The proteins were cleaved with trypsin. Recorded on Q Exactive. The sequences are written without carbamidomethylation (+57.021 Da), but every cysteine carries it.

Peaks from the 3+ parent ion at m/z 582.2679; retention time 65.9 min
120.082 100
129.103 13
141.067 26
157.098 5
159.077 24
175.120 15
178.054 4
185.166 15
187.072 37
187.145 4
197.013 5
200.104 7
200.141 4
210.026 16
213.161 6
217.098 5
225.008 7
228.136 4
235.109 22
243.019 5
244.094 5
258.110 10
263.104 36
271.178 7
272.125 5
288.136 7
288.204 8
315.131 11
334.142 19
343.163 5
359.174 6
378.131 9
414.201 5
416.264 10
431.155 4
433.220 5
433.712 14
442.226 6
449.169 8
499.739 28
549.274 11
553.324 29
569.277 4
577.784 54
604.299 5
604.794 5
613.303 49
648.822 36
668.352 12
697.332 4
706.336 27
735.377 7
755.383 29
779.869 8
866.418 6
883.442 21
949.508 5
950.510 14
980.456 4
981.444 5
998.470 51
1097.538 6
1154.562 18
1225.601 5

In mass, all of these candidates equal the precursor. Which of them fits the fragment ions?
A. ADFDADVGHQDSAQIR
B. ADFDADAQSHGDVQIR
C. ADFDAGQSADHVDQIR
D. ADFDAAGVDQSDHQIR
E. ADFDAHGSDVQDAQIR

D
The matched b and y ions number 11 for A, 11 for B, 11 for C, 22 for D and 11 for E.

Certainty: almost certain
Assigned peaks: 175.120 [y1]; 288.204 [y2]; 416.264 [y3]; 553.324 [y4]; 668.352 [y5]; 755.383 [y6]; 883.442 [y7]; 442.226 [y7++]; 998.470 [y8]; 499.739 [y8++]; 1097.538 [y9]; 549.274 [y9++]; 1154.562 [y10]; 577.784 [y10++]; 1225.601 [y11]; 613.303 [y11++]; 648.822 [y12++]; 706.336 [y13++]; 779.869 [y14++]; 187.072 [b2]; 334.142 [b3]; 449.169 [b4]; 271.178 [y2-NH3]; 866.418 [y7-NH3]; 433.220 [y7-H2O++]; 433.712 [y7-NH3++]; 980.456 [y8-H2O]; 981.444 [y8-NH3]; 569.277 [y10-NH3++]; 604.299 [y11-H2O++]; 604.794 [y11-NH3++]; 697.332 [y13-H2O++]; 431.155 [b4-H2O]; 159.077 [a2]; 129.103 [int(GV-CO)]; 157.098 [int(GV)]; 200.104 [int(AAG)]; 228.136 [int(AGV)]; 235.109 [int(DF-CO)]; 244.094 [int(DQ)]; 258.110 [int(DAA)]; 263.104 [int(DF)]; 272.125 [int(GVD)]; 315.131 [int(DAAG)]; 343.163 [int(VDQ)]; 378.131 [int(DFD)]; 120.082 [imm. F]